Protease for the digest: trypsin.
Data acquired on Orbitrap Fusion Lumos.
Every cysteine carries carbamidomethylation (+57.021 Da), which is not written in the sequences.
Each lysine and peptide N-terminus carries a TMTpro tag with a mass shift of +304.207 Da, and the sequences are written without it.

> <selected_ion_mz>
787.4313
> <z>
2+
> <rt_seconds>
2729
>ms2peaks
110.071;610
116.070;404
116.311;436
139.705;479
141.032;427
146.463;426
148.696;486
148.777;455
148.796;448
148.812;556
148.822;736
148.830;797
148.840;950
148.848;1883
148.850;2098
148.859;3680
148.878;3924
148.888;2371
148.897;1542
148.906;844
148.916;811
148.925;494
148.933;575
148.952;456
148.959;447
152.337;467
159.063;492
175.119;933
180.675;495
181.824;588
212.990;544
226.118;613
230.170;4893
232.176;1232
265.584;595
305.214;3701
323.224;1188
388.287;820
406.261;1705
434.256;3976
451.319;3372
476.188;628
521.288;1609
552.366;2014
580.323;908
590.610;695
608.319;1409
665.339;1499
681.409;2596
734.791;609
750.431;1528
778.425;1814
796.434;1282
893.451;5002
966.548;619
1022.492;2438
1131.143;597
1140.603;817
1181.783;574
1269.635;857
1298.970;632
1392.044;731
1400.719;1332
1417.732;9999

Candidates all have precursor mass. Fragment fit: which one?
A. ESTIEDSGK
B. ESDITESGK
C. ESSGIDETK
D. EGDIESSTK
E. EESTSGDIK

Option C.

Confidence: 99%
Ion assignments: y1+ 451.319, y2+ 552.366, y3+ 681.409, y4+ 796.434, y6+ 966.548, y8+ 1140.603, b1+ 434.256, b2+ 521.288, b3+ 608.319, b4+ 665.339, b5+ 778.425, b6+ 893.451, b7+ 1022.492, a1+ 406.261, a3+ 580.323, a5+ 750.431, cleaved tag 305.214